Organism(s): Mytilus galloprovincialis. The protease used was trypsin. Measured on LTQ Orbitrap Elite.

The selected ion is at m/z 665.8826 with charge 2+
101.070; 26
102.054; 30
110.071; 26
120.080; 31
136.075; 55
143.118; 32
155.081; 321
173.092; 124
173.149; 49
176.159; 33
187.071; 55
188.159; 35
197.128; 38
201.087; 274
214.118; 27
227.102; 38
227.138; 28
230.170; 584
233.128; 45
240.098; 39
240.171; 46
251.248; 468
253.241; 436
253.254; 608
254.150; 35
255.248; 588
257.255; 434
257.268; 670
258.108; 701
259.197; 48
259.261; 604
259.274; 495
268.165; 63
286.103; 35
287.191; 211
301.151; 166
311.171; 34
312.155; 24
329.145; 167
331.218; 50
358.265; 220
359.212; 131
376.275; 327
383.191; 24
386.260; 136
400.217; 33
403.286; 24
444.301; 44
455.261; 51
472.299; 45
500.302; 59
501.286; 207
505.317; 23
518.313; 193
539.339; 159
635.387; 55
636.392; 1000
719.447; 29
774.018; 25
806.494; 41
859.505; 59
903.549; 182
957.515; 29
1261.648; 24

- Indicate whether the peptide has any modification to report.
  Modified: yes (a TMT 6/10/11-plex tag on K11).

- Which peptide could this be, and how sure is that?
    AEGAVPGIPYK(tmt) - almost certain

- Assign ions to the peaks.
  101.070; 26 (n/a)
102.054; 30 (Imm-E)
110.071; 26 (n/a)
120.080; 31 (n/a)
136.075; 55 (Imm-Y)
143.118; 32 (n/a)
155.081; 321 (n/a)
173.092; 124 (a2)
173.149; 49 (n/a)
176.159; 33 (n/a)
187.071; 55 (n/a)
188.159; 35 (n/a)
197.128; 38 (n/a)
201.087; 274 (b2)
214.118; 27 (n/a)
227.102; 38 (n/a)
227.138; 28 (n/a)
230.170; 584 (cleaved tag)
233.128; 45 (n/a)
240.098; 39 (b3-18)
240.171; 46 (n/a)
251.248; 468 (n/a)
253.241; 436 (n/a)
253.254; 608 (n/a)
254.150; 35 (VPG internal)
255.248; 588 (n/a)
257.255; 434 (n/a)
257.268; 670 (n/a)
258.108; 701 (b3)
259.197; 48 (n/a)
259.261; 604 (n/a)
259.274; 495 (n/a)
268.165; 63 (AVP internal)
286.103; 35 (n/a)
287.191; 211 (n/a)
301.151; 166 (a4)
311.171; 34 (n/a)
312.155; 24 (n/a)
329.145; 167 (b4)
331.218; 50 (n/a)
358.265; 220 (y1-18)
359.212; 131 (n/a)
376.275; 327 (y1)
383.191; 24 (n/a)
386.260; 136 (n/a)
400.217; 33 (n/a)
403.286; 24 (n/a)
444.301; 44 (n/a)
455.261; 51 (n/a)
472.299; 45 (n/a)
500.302; 59 (n/a)
501.286; 207 (n/a)
505.317; 23 (n/a)
518.313; 193 (n/a)
539.339; 159 (y2)
635.387; 55 (n/a)
636.392; 1000 (y3)
719.447; 29 (n/a)
774.018; 25 (n/a)
806.494; 41 (y5)
859.505; 59 (n/a)
903.549; 182 (y6)
957.515; 29 (n/a)
1261.648; 24 (n/a)